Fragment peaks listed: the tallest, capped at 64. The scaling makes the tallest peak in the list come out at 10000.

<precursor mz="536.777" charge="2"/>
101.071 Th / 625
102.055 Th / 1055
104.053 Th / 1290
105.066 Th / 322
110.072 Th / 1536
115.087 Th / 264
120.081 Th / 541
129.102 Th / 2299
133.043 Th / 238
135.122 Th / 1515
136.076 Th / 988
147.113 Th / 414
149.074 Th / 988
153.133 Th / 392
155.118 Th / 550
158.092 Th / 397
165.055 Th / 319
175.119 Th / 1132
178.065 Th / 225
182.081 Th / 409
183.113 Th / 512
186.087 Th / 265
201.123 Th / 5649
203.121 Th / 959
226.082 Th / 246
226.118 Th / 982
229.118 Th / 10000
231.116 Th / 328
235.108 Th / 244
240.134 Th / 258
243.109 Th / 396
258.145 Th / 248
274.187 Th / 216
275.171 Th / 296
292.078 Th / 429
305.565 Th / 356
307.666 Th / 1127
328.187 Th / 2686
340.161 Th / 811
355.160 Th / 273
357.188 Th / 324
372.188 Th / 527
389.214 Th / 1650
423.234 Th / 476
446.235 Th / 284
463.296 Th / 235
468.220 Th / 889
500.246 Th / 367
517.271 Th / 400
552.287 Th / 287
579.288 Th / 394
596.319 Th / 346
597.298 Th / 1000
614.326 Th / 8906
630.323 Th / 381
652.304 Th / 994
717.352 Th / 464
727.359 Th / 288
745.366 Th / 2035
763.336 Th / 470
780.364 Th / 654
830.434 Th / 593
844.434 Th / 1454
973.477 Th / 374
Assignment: VEVMPQNQK (99%)
Molecular formula: C45H77N13O15S | Intensity explained: 72% | Cleavages seen: 8 of 8 | Protein match: ATP synthase peripheral stalk subunit d, mitochondrial (Atp5pd, Q9DCX2) | Location: 17-25 | Protein's organism: Mus musculus | Observed mass: 1071.539 Da
Ion assignments: 147.113 (y1); 275.171 (y2); 389.214 (y3); 517.271 (y4); 614.326 (y5); 307.666 (y5^2); 745.366 (y6); 844.434 (y7); 973.477 (y8); 229.118 (b2); 328.187 (b3); 129.102 (y1-H2O); 258.145 (y2-NH3); 372.188 (y3-NH3); 500.246 (y4-NH3); 597.298 (y5-NH3); 780.364 (b7-H2O); 201.123 (a2); 203.121 (VM-CO internal); 226.118 (PQ internal); 231.116 (VM internal); 243.109 (QN internal); 340.161 (PQN internal); 468.220 (PQNQ internal); 101.071 (imm Q); 102.055 (imm E); 104.053 (imm M)

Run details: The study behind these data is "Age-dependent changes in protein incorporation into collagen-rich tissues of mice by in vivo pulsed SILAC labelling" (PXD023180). The sample originates from Mus musculus. Male mice were fed a heavy-lysine SILAC diet for 3-week pulses at different ages (weaning to 7 weeks, with or without a 3-week light chase; 12–15 weeks; 42–45 weeks). The study measured new protein incorporation into cartilage, bone, skin and plasma to follow proteome turnover during skeletal growth and ageing. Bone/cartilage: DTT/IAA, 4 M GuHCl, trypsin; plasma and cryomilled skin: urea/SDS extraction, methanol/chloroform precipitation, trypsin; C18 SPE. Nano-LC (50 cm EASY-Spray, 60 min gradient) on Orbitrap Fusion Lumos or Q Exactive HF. Conditions of this sample: treatment: pulsed SILAC heavy lysine diet. Proteolytic enzyme: trypsin. Method used for fragmentation: HCD.